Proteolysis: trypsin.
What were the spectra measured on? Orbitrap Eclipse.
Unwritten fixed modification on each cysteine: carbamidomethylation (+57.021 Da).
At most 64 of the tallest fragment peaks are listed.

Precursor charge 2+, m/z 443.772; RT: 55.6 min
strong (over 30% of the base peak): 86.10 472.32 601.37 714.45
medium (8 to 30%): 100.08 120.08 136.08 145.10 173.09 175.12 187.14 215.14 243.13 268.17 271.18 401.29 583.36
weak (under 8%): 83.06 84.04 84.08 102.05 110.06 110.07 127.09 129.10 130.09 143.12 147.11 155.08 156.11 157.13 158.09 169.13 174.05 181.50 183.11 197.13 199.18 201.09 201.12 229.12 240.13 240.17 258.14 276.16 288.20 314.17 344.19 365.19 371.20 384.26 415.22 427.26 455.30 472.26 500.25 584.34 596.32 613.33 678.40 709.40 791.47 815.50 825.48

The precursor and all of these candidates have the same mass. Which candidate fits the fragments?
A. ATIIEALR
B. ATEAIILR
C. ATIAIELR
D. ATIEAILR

D
b and y ions matched to peaks: 6 for A, 6 for B, 6 for C and 9 for D.

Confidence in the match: 99%
Labelled peaks:
- 175.12: y1
- 288.20: y2
- 401.29: y3
- 472.32: y4
- 601.37: y5
- 714.45: y6
- 815.50: y7
- 173.09: b2
- 415.22: b4
- 158.09: y1-NH3
- 271.18: y2-NH3
- 384.26: y3-NH3
- 455.30: y4-NH3
- 583.36: y5-H2O
- 584.34: y5-NH3
- 155.08: b2-H2O
- 268.17: b3-H2O
- 145.10: a2
- 187.14: internal-TI-CO
- 197.13: internal-TI-H2O
- 201.09: internal-EA
- 215.14: internal-TI
- 243.13: internal-IE
- 314.17: internal-IEA
- 427.26: internal-IEAI
- 84.04: immonium E-H2O
- 86.10: immonium L/I
- 102.05: immonium E